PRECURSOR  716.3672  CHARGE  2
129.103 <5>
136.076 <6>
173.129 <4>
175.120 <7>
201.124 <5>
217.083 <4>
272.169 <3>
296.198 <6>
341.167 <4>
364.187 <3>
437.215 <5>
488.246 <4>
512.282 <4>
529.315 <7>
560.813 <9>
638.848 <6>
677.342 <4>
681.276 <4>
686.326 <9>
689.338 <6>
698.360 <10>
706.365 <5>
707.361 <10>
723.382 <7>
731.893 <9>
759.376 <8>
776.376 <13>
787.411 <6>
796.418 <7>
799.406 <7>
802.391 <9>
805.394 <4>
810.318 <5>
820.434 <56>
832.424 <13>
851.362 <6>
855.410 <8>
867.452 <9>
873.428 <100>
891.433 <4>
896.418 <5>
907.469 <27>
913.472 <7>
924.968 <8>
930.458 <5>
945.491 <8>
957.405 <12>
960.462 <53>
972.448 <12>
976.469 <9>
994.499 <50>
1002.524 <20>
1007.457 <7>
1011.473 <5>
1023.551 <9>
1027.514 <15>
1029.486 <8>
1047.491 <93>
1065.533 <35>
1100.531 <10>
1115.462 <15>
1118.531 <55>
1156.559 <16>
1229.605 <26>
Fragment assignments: 175.120 y1, 529.315 y5, 689.338 y6, 776.376 y7, 873.428 y8, 437.215 y8²⁺, 960.462 y9, 1047.491 y10, 1118.531 y11, 201.124 b2, 512.282 y5-NH3, 855.410 y8-H2O, 1029.486 y10-H2O, 1100.531 y11-H2O, 296.198 b3-H2O, 173.129 a2, 707.361 precursor-H2O²⁺
Peptide matches: {"LSLASSPSC(cam)PASVR": "99%"}
Mods: carbamidomethylation on C9
Molecular formula: C59H102N18O21S
Monoisotopic mass: 1430.7188 Da
Error: +0.8 ppm
Matched intensity: 43%
Bond coverage: 9 of 13
Species: Toxoplasma gondii
Neutral mass: 1430.720 Da
Order not fixed by the main ion series: L1-S2, P10-V13

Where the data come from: Organisms in this study: Homo sapiens and Toxoplasma gondii RH. The sample: strain: RH AP2XII-1 mAID / AP2XI-2 mAID; material: infected human foreskin fibroblast cells; genotype: AP2XII-1 and AP2XI-2 conditional double knockdown (auxin-inducible degron); treatment: indole-3-acetic acid (AP2 depletion); time: 48 h; medium: DMEM with 10% fetal bovine serum. Protease used: trypsin. Which instrument? Q Exactive HF.